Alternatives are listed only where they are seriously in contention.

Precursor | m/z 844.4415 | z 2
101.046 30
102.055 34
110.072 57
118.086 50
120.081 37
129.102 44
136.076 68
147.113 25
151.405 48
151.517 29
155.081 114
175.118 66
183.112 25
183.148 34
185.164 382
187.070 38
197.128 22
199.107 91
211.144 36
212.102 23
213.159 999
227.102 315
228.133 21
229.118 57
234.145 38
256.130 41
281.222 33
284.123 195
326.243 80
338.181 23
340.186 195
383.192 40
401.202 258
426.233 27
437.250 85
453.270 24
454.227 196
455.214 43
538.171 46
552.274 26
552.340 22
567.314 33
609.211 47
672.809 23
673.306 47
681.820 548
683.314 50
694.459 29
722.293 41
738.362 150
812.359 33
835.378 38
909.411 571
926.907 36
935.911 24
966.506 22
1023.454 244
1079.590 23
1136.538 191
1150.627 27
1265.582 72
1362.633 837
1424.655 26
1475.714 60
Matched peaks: y1 +R = 175.12, y2 +Y = 338.18, y3 +V = 437.25, y4 +D = 552.27, y5 +M = 683.31, y6 +E = 812.36, y7 +P = 909.41, y7 2+ = 455.21, y8 +N = 1023.45, y9 +L = 1136.54, y10 +E = 1265.58, y11 +P = 1362.63, y11 2+ = 681.82, y12 +I = 1475.71, y12 2+ = 738.36, b2 +IV = 213.16, b3 +I = 326.24, b5 +PE = 552.34, y11-H2O 2+ = 672.81, y11-NH3 2+ = 673.31, a2 = 185.16, internal IP-CO = 183.15, internal PE-CO = 199.11, internal IP = 211.14, internal NP = 212.10, internal PE = 227.10, internal LN = 228.13, internal IPE = 340.19, internal IPEL = 453.27, internal PELN = 454.23, imm. E = 102.06, imm. Y = 136.08
Sequences that fit:
#1 IVIPELNPEMDVYR 99%
Mods: none; Calculated monoisotopic mass: 1686.8651 Da; Mass error: +2.0 ppm; Backbone bonds with an ion: 12 of 13; Measured neutral mass: 1686.868 Da; Order not shown by the fragments: I1-V2

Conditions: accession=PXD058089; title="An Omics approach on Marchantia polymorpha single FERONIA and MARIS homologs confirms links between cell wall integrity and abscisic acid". The origin of the sample is Marchantia polymorpha. Conditions of this sample: run type: fraction series; material: thallus with rhizoids; pooled conditions: Tak-1, Tak-2, Mpfer-1, Mpmri-1; extract: strong cation exchange fractionation; fraction: SCX fraction 7. The enzyme used for digestion was trypsin. How were the spectra acquired? On Q Exactive Plus, using HCD.